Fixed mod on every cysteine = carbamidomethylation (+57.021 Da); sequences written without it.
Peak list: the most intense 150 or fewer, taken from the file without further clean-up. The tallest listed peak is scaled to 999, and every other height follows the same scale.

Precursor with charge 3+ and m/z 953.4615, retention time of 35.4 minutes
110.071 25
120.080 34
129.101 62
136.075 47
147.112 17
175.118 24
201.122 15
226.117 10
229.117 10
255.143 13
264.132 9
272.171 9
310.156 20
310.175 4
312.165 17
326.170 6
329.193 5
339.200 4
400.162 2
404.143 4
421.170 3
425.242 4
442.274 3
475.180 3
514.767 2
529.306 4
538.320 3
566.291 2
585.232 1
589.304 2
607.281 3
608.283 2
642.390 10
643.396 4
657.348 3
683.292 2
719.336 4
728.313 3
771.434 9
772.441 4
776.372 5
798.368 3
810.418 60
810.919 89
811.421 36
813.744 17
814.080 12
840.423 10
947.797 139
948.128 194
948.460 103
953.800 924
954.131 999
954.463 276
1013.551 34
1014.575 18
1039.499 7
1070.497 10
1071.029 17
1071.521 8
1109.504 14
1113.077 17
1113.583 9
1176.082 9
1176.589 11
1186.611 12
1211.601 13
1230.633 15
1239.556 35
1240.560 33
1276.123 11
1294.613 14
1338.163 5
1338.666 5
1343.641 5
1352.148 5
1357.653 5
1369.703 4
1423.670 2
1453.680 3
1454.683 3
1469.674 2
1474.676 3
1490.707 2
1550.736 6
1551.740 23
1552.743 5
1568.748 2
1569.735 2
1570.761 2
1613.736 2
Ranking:
1. QYEAARLEYDAYRTDLEELSLGPR (prob. 0.90)
Monoisotopic mass: 2857.3883 Da
Mass error: -8.9 ppm
Explained intensity: 25%
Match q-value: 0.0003
From protein: Arfaptin-2 (ARFIP2, P53365)
Taxon: Homo sapiens
Measured neutral mass: 2857.363 Da
Order not shown by the fragments: Q1-E3, A4-R6, L7-D10, A11-D15, L16-E17
Peak annotations: 948.128 -> precursor-NH3+++ iso1, 947.797 -> precursor-NH3+++, 948.460 -> precursor-NH3+++ iso2, 810.919 -> y14++ iso1, 810.418 -> y14++, 136.075 -> Imm-Y, 811.421 -> y14++ iso2, 1239.556 -> b10+, 1013.551 -> y9+, 1240.560 -> b10+ iso1, 175.118 -> y1+, 312.165 -> y3-NH3+, 201.122 -> internal LS, 255.143 -> y2-NH3+, 642.390 -> y6+, 229.117 -> internal DL, 771.434 -> y7+, 264.132 -> a2+, 272.171 -> y2+, 329.193 -> y3+, 404.143 -> b3-NH3+, 772.441 -> y7+ iso1, 529.306 -> y5+, 643.396 -> y6+ iso1, 719.336 -> b6+, 475.180 -> b4-NH3+, 421.170 -> b3+, 442.274 -> y4+

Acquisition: organism=Homo sapiens. Digestion was done with trypsin. Spectra were acquired by HCD fragmentation.